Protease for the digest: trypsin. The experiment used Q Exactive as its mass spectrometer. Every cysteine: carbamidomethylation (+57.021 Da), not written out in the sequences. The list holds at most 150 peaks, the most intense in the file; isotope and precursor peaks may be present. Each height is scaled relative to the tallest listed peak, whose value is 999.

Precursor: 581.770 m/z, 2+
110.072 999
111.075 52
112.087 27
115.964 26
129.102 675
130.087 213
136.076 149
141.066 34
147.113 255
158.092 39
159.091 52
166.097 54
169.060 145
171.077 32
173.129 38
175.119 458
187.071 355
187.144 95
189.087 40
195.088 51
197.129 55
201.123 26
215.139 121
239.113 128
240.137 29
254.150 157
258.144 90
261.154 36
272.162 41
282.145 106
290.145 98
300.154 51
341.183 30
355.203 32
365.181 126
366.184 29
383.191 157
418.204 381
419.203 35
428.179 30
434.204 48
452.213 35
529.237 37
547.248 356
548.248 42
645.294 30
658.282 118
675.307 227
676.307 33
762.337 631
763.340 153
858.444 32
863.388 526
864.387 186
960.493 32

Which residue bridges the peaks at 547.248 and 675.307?
The gap is 128.059, which matches glutamine (Q), residue mass 128.059.

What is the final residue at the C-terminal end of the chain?
Arginine [R].

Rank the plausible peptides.
- EGLTSQEGADR, probability 99%

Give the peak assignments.
imm. R-NH3: 112.087
y1-NH3+: 158.092
b2-H2O+: 169.060
int TS-H2O: 171.077
y1+: 175.119
b2+: 187.071
int LT-CO: 187.144
int TS: 189.087
int LT-H2O: 197.129
int LT: 215.139
a3+: 272.162
b3-H2O+: 282.145
y2+: 290.145
b3+: 300.154
b4-H2O+: 383.191
y4+: 418.204
y5-H2O+: 529.237
y5+: 547.248
y5+ isotope: 548.248
y6-NH3+: 658.282
y6+: 675.307
y6+ isotope: 676.307
y7+: 762.337
y7+ isotope: 763.340
y8+: 863.388
y8+ isotope: 864.387

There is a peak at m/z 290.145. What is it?
The ion y2+ gives the peak at m/z 290.145; it corresponds to the last 2 residues (DR), charge 1+.

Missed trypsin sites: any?
It has none.